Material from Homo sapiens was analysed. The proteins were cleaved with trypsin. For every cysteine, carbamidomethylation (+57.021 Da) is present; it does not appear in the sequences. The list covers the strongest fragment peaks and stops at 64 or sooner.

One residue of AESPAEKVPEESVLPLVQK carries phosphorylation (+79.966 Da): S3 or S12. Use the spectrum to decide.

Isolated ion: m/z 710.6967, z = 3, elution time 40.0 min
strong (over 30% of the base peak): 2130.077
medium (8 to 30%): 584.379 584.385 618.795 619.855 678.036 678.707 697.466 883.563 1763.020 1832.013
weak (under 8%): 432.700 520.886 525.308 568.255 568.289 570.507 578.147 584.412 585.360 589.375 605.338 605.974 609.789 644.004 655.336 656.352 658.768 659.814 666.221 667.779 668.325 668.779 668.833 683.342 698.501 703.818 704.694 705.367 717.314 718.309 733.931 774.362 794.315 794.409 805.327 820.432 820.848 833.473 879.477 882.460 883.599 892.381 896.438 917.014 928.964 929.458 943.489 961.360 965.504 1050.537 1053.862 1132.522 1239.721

The modification resides on S3; written in full, AES(ph)PAEKVPEESVLPLVQK. It is S3, and not S12, that fits y11^2 at 619.855, y8 at 883.563 and y16 at 1763.020.

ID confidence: confident, 99%
Peaks accounted for: internal-PAEKV at 525.308; y5 at 584.379; b12-98^2 at 618.795; y11^2 at 619.855; y17^3 at 644.004; internal-PEESVL at 655.336; b12-18^2 at 658.768; b12^2 at 667.779; b13-98^2 at 668.325; b13-98^2 iso1 at 668.833; precursor-98^3 at 678.036; y6 at 697.466; precursor-18^3 at 704.694; b13^2 at 717.314; b8-98 at 794.409; y15^2 at 833.473; b17-98^2 at 879.477; y8 at 883.563; b8 at 892.381; b18-98^2 at 943.489; y17^2 at 965.504; y16 at 1763.020; y17-98 at 1832.013; precursor at 2130.077